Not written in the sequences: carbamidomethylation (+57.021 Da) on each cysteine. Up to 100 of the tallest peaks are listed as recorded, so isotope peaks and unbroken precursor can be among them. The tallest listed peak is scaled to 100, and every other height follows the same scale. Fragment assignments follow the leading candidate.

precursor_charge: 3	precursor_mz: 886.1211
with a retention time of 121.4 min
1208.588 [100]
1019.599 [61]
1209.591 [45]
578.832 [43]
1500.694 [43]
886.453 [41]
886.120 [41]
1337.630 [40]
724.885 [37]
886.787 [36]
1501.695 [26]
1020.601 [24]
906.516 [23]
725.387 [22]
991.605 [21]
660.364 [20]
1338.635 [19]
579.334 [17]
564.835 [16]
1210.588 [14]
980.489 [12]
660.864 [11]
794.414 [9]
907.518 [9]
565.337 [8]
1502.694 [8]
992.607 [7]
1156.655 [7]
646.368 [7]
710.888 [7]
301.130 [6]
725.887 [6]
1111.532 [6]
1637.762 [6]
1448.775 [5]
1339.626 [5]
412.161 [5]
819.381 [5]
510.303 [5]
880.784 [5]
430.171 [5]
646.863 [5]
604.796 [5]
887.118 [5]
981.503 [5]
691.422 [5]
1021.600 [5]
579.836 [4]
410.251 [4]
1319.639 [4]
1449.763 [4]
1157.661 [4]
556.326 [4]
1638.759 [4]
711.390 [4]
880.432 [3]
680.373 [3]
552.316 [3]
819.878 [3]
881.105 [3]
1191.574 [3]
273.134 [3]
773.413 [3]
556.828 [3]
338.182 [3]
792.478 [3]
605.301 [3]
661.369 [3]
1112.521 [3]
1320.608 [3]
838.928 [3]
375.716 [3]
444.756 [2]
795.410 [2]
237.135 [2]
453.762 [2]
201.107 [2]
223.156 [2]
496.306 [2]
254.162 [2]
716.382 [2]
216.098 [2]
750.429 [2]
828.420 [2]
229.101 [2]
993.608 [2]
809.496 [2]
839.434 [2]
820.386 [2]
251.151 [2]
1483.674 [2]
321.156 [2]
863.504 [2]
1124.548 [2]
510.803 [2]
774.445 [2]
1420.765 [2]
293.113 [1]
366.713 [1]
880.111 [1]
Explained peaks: y2 at 338.182, y4 at 552.316, y5 at 680.373, y6 at 794.414, y7 at 980.489, y8 at 1111.532, y9 at 1208.588, y9²⁺ at 604.796, y10 at 1337.630, y11 at 1500.694, y12 at 1637.762, y12²⁺ at 819.381, b4 at 410.251, b7 at 691.422, b8 at 792.478, b9 at 906.516, b9²⁺ at 453.762, b10 at 1019.599, b10²⁺ at 510.303, b11 at 1156.655, b11²⁺ at 578.832, b12²⁺ at 660.364, b13 at 1448.775, b13²⁺ at 724.885, b14²⁺ at 773.413, b15²⁺ at 838.928, y2-NH3 at 321.156, y10-NH3 at 1320.608, y11-NH3 at 1483.674, b9-H2O²⁺ at 444.756, a10 at 991.605, a13 at 1420.765, parent-H2O³⁺ at 880.111, parent³⁺ at 886.120, int(PM-CO) at 201.107, int(TN) at 216.098, int(LH-CO) at 223.156, int(PM) at 229.101, int(LH) at 251.151, int(PR) at 254.162, int(HY-CO) at 273.134, int(YE) at 293.113, int(HY) at 301.130, int(HYE-H2O) at 412.161, int(HYE) at 430.171, b10²⁺ M+1 at 510.803, b11²⁺ M+1 at 579.334, b11²⁺ M+2 at 579.836, y9²⁺ M+1 at 605.301, b12²⁺ M+1 at 660.864, b12²⁺ M+2 at 661.369, b13²⁺ M+1 at 725.387, b13²⁺ M+2 at 725.887, y6 M+1 at 795.410, y12²⁺ M+1 at 819.878, y12²⁺ M+2 at 820.386, b15²⁺ M+1 at 839.434, parent³⁺ M+1 at 886.453, parent³⁺ M+2 at 886.787, parent³⁺ M+3 at 887.118, b9 M+1 at 907.518, a10 M+1 at 992.607, a10 M+2 at 993.608, b10 M+1 at 1020.601, b10 M+2 at 1021.600, b11 M+1 at 1157.661, y9 M+1 at 1209.591, y9 M+2 at 1210.588, y10 M+1 at 1338.635, y11 M+1 at 1501.695, y11 M+2 at 1502.694, y12 M+1 at 1638.759
Best match: GVPRPAITNLHYEPMWNQTLYR
Posterior probability: 99%
Close rivals: none
PTMs: none | Chemical formula: C121H182N34O32S | Monoisotopic mass: 2655.3380 Da | Precursor mass error: +1.3 ppm | Share of listed intensity explained: 89% | Bond coverage: 14 of 21 | Species: Leishmania tarentolae | Residues whose order the peaks leave open: G1-R4, P5-I7, T19-L20, Y21-R22

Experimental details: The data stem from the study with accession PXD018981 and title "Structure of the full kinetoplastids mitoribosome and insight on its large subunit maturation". The study's record names Leishmania tarentolae and Trypanosoma cruzi cruzi. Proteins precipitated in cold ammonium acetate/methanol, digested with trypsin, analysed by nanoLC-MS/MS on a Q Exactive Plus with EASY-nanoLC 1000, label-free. Peptides were generated by digestion with trypsin.